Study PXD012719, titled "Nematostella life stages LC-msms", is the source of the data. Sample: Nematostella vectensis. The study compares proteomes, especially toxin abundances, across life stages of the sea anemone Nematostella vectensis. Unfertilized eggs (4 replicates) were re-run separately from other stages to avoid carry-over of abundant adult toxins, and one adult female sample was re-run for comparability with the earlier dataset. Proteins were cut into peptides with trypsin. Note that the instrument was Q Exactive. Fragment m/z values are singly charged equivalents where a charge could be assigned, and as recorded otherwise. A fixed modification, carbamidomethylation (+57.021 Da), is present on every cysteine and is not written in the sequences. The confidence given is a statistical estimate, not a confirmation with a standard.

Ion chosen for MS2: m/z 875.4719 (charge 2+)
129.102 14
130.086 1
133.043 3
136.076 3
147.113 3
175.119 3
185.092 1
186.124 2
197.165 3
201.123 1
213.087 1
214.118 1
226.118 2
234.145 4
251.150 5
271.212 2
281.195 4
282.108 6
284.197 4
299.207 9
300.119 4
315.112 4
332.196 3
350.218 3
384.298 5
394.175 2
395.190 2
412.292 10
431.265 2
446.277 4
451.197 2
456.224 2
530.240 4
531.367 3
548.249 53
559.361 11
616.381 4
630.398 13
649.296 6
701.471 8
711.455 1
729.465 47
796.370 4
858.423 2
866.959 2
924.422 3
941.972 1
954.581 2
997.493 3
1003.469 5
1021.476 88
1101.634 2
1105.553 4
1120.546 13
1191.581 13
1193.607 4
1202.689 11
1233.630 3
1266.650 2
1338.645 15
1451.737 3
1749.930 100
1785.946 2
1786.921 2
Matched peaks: 147.113 y1, 234.145 y2, 394.175 y3, 451.197 y4, 548.249 y5, 649.296 y6, 796.370 y7, 924.422 y9, 1021.476 y10, 1120.546 y11, 1191.581 y12, 1338.645 y13, 1451.737 y14, 186.124 b2, 299.207 b3, 412.292 b4, 559.361 b5, 630.398 b6, 729.465 b7, 954.581 b10, 1101.634 b11, 1202.689 b12, 129.102 y1-H2O, 130.086 y1-NH3, 530.240 y5-H2O, 1003.469 y10-H2O, 281.195 b3-H2O, 711.455 b7-H2O, 271.212 a3, 384.298 a4, 531.367 a5, 701.471 a7, 866.959 prec-NH3²⁺, 1749.930 prec, 226.118 int PGA, 284.197 int GIL, 315.112 int PGC, 332.196 int LFA, 431.265 int GILF, 133.043 imm(C(cam))
Best match: KGILFAVPGAFTPGCSK [99%]
Molecular formula: C81H128N20O21S; Error: +0.5 ppm; Intensity explained: 88%; Bonds covered: 14 of 16; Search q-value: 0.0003; Species: Nematostella vectensis; Measured neutral mass: 1748.929 Da